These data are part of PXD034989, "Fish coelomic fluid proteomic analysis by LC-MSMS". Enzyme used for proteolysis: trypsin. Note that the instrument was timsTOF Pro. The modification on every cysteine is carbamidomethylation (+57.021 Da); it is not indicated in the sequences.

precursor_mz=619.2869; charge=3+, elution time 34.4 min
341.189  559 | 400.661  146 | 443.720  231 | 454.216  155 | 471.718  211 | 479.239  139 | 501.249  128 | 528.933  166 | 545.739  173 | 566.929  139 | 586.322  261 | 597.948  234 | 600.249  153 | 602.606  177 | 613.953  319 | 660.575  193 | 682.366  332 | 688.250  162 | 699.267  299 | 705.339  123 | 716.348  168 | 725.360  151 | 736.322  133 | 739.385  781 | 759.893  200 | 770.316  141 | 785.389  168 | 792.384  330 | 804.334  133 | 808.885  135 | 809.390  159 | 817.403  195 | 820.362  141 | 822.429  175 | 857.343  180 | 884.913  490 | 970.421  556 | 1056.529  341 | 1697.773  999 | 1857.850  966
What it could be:
1. SADM(+15.99)EHLGIM(+15.99)GPMIHGK | high, 99%
Modified residues: oxidation on M4 and oxidation on M10
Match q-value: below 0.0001
Residues whose order the peaks leave open: D3-L7, P12-I14, H15-K17
Ion assignments:
1697.77,y(15)
739.39,y(7)
341.19,y(3)
970.42,b(9)
884.91,y(16)^2
1056.53,y(10)
682.37,y(6)
597.95,p-CH4SO^3
443.72,y(8)^2
857.34,b(8)
822.43,y(8)-CH4SO
400.66,b(7)^2
479.24,internal PMIH
736.32,b(7)-CH4SO